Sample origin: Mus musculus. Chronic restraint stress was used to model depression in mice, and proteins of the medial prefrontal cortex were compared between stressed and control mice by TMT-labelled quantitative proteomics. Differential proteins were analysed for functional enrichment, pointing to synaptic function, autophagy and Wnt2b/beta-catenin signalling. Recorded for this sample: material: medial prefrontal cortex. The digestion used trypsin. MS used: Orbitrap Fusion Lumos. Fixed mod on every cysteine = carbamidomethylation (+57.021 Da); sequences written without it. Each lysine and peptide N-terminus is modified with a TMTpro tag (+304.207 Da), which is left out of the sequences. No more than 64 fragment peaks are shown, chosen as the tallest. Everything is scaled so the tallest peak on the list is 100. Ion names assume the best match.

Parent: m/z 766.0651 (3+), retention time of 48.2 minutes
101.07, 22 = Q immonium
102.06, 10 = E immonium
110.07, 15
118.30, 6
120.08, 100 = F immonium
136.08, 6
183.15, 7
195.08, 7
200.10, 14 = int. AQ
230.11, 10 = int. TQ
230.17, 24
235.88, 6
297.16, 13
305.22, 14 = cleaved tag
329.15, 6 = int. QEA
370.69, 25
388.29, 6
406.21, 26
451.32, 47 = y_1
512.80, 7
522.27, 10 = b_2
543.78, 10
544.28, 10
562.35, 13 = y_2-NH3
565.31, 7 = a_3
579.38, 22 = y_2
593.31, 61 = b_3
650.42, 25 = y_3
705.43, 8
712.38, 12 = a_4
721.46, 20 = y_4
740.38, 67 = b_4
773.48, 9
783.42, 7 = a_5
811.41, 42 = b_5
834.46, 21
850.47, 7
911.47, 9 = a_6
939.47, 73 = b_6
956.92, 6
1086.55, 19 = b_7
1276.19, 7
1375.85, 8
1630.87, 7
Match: GCAFAQFMTQEAAQK (0.99)
Modified residues: only the fixed ones; Formula: C88[13C]14H160N22[15N]4O29S2; Share of listed intensity explained: 72%; Backbone bonds with an ion: 10 of 14; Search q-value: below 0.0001; Protein: RNA-binding protein 28 (Rbm28, Q8CGC6); Protein's organism: Mus musculus; Neutral mass: 2295.173 Da